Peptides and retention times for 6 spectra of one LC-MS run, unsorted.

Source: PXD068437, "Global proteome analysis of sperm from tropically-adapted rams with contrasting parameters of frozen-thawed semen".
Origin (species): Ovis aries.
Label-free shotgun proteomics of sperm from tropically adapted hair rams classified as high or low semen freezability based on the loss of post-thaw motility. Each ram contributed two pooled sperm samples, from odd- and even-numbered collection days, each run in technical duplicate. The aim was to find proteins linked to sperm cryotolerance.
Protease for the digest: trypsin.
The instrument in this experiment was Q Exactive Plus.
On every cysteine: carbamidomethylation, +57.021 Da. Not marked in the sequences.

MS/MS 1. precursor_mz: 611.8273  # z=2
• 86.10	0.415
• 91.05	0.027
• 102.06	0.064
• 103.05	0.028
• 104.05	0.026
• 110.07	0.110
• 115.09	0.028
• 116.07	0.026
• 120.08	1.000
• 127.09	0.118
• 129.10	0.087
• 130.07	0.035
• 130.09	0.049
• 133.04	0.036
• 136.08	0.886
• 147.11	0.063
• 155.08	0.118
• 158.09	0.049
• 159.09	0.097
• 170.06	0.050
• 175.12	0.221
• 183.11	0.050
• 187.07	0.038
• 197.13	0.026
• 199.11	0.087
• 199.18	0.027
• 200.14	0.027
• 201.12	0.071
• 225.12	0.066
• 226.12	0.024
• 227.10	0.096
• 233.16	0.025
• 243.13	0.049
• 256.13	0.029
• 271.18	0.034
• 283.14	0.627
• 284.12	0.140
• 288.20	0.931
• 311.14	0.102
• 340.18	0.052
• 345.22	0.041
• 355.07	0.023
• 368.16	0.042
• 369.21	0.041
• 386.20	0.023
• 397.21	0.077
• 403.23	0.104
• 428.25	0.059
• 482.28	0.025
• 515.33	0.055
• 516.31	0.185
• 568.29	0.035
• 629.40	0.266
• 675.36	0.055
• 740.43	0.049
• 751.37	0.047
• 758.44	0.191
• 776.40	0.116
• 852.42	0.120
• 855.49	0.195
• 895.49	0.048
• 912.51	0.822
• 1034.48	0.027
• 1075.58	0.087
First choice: FYGPELIDLR (near certain, 99%)
Explained peaks:
86.10	Imm-L/I
102.06	Imm-E
120.08	Imm-F
127.09	internal GP-CO
136.08	Imm-Y
155.08	internal GP
158.09	y1-NH3
175.12	y1
199.11	internal PE-CO
225.12	internal EL-H2O
227.10	internal PE
243.13	internal EL
271.18	y2-NH3
283.14	a2
284.12	internal GPE
288.20	y2
311.14	b2
340.18	internal PEL
368.16	b3
386.20	y3-NH3
397.21	internal GPEL
403.23	y3
428.25	y7++
516.31	y4
568.29	internal PELID
629.40	y5
740.43	y6-H2O
758.44	y6
855.49	y7
895.49	y8-NH3
912.51	y8
1075.58	y9
Retention time: 66.2 min

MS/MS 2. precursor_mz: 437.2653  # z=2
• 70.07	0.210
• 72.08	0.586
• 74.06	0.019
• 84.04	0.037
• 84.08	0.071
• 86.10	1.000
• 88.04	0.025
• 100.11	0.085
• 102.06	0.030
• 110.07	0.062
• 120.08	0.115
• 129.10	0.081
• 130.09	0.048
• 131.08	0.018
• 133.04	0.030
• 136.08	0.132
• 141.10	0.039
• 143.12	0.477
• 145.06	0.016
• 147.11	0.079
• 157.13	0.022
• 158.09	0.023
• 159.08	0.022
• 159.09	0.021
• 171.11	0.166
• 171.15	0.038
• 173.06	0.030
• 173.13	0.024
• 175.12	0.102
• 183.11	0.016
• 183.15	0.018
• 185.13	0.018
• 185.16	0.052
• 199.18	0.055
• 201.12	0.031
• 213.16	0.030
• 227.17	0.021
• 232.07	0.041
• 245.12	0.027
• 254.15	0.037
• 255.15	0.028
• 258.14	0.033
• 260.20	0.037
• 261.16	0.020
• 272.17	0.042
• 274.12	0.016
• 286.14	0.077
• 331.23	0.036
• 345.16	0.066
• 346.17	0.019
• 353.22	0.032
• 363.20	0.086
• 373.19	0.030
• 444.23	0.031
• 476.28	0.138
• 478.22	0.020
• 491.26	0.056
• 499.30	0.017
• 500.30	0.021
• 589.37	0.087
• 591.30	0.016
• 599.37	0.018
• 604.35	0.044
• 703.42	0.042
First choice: AVVLCALK (near certain, 99%)
Explained peaks:
72.08	Imm-V
84.08	Imm-K-NH3
86.10	Imm-L/I
129.10	y1-H2O
130.09	y1-NH3
133.04	Imm-C(cam)
143.12	a2
147.11	y1
157.13	internal AL-CO
171.11	b2
185.13	internal AL
185.16	internal VL-CO
213.16	internal VL
232.07	internal CA
260.20	y2
274.12	internal LC
331.23	y3
345.16	internal LCA
373.19	internal VLC
444.23	internal VLCA
491.26	y4
604.35	y5
703.42	y6
Retention time: 34.6 min

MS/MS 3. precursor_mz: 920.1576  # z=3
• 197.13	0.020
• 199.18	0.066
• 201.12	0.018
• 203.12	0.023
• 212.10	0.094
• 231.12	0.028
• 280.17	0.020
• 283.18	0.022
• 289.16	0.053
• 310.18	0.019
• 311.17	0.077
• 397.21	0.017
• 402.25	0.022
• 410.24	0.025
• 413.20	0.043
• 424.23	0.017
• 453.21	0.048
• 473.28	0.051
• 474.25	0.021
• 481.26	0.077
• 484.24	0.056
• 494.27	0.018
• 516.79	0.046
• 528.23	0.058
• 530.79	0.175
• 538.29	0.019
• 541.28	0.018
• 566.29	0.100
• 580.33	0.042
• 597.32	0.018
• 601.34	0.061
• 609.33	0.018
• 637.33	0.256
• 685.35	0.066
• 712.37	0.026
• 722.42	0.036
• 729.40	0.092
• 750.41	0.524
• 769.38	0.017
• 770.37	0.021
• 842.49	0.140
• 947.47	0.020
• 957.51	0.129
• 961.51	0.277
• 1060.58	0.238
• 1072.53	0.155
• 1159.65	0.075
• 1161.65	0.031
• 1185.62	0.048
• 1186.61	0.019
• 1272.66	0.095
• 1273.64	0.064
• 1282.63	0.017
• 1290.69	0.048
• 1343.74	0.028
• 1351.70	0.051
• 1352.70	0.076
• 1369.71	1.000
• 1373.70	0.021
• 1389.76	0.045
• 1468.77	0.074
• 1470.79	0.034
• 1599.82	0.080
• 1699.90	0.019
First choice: SEVHLAIPNVVMVPSLDDIQQAINR (near certain, 99%)
Explained peaks:
197.13	internal VP
201.12	internal SL
203.12	internal VM-CO
212.10	internal PN
231.12	internal VM
289.16	y2
311.17	internal PNV
402.25	y3
410.24	internal PNVV
413.20	internal PSLD
424.23	b8++
453.21	b4
473.28	y4
481.26	b9++
528.23	internal PSLDD
530.79	b10++
541.28	internal PNVVM
566.29	b5
580.33	b11++
601.34	y5
609.33	a6
637.33	b6
685.35	y12++
712.37	y6-NH3
722.42	a7
729.40	y6
750.41	b7
842.49	y7
957.51	y8
961.51	b9
1060.58	b10
1072.53	y9
1159.65	b11
1185.62	y10
1272.66	y11
1290.69	b12
1351.70	y12-H2O
1352.70	y12-H2O iso1
1369.71	y12
1389.76	b13
1468.77	y13
1599.82	y14
Retention time: 102.5 min

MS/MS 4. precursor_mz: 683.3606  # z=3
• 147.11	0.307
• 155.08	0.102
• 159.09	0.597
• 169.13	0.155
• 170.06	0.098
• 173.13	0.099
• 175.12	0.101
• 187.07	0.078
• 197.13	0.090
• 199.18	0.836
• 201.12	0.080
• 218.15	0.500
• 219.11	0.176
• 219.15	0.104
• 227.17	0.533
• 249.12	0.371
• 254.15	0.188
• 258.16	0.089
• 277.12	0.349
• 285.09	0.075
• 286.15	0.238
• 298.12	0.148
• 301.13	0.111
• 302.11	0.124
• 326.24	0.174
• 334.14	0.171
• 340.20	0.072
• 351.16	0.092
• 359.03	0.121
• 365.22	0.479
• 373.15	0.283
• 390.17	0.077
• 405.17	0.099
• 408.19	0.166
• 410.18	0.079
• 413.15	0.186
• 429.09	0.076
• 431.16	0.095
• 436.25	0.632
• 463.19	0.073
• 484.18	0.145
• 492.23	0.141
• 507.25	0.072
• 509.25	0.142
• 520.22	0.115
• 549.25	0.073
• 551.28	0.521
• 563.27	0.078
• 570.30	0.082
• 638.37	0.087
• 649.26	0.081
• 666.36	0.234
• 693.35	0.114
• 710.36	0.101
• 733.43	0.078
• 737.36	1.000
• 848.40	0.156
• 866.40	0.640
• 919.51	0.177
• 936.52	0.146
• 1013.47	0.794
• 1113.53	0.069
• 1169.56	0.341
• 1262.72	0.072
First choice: LIVWNGPVGVFEWDAFAK (near certain, 99%)
Explained peaks:
147.11	y1
155.08	internal GP
159.09	Imm-W
169.13	internal PV-CO
187.07	internal DA
197.13	internal PV
199.18	a2
201.12	y2-NH3
218.15	y2
219.11	internal AF
227.17	b2
249.12	internal FE-CO
254.15	internal GPV
258.16	internal VW-CO
277.12	internal FE
286.15	internal VW
301.13	internal WN
302.11	internal WD
326.24	b3
334.14	internal DAF
365.22	y3
373.15	internal WDA
405.17	internal DAFA
413.15	internal EWD-H2O
431.16	internal EWD
436.25	y4
463.19	internal FEW
520.22	internal WDAF
551.28	y5
666.36	b6-NH3
737.36	y6
866.40	y7
919.51	b9-NH3
936.52	b9
1013.47	y8
1169.56	y10
Retention time: 113.2 min

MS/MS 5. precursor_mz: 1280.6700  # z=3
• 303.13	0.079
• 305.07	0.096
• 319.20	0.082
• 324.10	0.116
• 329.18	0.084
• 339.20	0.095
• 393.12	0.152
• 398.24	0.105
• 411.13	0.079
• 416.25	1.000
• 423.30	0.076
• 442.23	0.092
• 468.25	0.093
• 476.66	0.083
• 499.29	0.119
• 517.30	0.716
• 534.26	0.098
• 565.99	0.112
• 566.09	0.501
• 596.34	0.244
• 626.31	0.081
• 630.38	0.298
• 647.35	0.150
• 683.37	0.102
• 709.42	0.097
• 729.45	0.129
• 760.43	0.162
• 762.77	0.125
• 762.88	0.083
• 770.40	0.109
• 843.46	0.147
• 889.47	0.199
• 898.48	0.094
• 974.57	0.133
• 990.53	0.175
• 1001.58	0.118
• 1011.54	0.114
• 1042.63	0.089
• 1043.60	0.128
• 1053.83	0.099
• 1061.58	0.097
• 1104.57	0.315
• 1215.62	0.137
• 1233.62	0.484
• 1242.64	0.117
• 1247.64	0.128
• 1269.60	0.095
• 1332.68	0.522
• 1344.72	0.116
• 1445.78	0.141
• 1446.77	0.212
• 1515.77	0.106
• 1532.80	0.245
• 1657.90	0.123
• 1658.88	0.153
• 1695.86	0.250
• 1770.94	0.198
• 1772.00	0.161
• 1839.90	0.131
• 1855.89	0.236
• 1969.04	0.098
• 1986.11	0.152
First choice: SQSPGSLLQLPHVEALLTLCYSIVENTCVITPTAK (near certain, 99%)
Explained peaks:
303.13	b3
319.20	y3
324.10	internal CY
339.20	internal QLP
393.12	internal CYS-H2O
398.24	y4-H2O
411.13	internal CYS
416.25	y4
499.29	y5-H2O
517.30	y5
534.26	internal PHVEA
596.34	internal PGSLLQ
630.38	y6
647.35	internal PHVEAL
729.45	y7
770.40	b8
889.47	y8
990.53	y9
1011.54	b10
1104.57	y10
1233.62	y11
1332.68	y12
1344.72	b13
1445.78	y13
1515.77	y14-NH3
1532.80	y14
1657.90	b16
1695.86	y15
1855.89	y16
Retention time: 131.0 min

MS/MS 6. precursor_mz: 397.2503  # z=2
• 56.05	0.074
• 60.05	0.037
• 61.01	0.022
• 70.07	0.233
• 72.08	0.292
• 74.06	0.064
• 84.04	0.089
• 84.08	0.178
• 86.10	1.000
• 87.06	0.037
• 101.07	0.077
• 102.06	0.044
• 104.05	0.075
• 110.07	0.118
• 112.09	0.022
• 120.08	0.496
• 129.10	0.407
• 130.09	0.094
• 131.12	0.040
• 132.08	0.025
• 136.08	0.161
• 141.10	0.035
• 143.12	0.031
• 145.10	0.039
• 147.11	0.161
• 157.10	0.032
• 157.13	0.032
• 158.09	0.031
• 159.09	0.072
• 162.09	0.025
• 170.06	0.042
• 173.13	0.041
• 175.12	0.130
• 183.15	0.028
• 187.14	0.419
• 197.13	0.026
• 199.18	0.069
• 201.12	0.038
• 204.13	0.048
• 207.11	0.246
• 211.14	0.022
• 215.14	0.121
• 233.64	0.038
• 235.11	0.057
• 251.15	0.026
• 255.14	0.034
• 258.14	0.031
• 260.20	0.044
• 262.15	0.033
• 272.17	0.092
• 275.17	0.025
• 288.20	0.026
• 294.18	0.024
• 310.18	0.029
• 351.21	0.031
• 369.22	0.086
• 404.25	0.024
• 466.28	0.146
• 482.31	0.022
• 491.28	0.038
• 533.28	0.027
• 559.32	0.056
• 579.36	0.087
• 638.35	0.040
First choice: TILPPRP (very likely, 90%)
Explained peaks:
70.07	Imm-P
74.06	a1
86.10	Imm-L/I
112.09	Imm-R-NH3
187.14	a2
197.13	b2-H2O
215.14	b2
233.64	y4++
255.14	y2-NH3
272.17	y2
351.21	y3-H2O
369.22	y3
466.28	y4
579.36	y5
Retention time: 32.1 min